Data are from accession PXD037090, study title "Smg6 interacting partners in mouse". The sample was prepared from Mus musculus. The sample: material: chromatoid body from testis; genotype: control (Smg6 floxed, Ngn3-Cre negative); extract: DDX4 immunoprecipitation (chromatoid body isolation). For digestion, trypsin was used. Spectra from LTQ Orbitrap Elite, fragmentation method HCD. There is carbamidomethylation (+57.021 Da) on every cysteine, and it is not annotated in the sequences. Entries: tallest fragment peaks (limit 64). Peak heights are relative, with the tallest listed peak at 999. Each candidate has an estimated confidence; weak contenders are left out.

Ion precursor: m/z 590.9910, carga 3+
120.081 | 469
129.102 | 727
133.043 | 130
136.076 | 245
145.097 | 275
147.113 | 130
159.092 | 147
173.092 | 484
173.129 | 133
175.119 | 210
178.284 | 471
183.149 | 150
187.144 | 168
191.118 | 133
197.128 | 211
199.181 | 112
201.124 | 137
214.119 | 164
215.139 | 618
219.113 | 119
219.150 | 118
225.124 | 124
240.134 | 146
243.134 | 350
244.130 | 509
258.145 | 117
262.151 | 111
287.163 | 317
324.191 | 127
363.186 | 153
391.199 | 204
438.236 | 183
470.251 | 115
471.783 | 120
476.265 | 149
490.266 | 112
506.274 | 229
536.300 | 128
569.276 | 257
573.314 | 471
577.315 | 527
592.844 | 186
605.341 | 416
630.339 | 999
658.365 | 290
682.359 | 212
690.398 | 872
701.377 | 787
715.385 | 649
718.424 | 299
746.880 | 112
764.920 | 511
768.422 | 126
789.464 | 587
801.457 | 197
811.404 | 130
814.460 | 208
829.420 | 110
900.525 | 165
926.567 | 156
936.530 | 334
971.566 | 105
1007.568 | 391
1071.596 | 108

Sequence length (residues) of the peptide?
Residues: 16.

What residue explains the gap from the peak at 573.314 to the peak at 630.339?
Peak-to-peak difference 57.025; matches glycine (G), residue mass 57.021.

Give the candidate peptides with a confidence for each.
  ELVNMLEKIAGPIGMR (near certain)

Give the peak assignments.
175.119 is y1, 214.119 is internal VN, 215.139 is a2, 225.124 is b2-H2O, 240.134 is internal EK-H2O, 243.134 is b2, 258.145 is internal EK, 287.163 is y5++, 324.191 is b3-H2O, 438.236 is b4-H2O, 470.251 is b8-H2O++, 471.783 is y9++, 476.265 is y4, 536.300 is y10++, 569.276 is b5-H2O, 573.314 is y5, 592.844 is y11++, 630.339 is y6, 658.365 is y12++, 682.359 is b6-H2O, 701.377 is y7, 715.385 is y13++, 764.920 is y14++, 811.404 is b7-H2O, 814.460 is y8, 1071.596 is y10
Further peaks fit a co-eluting peptide: TAAFVLAMLSR, charge 2, m/z 590.33; its peaks: 173.092 is b2, 244.130 is b3, 262.151 is y2, 391.199 is b4, 490.266 is b5, 506.274 is y4, 577.315 is y5, 690.398 is y6, 789.464 is y7, 936.530 is y8, 1007.568 is y9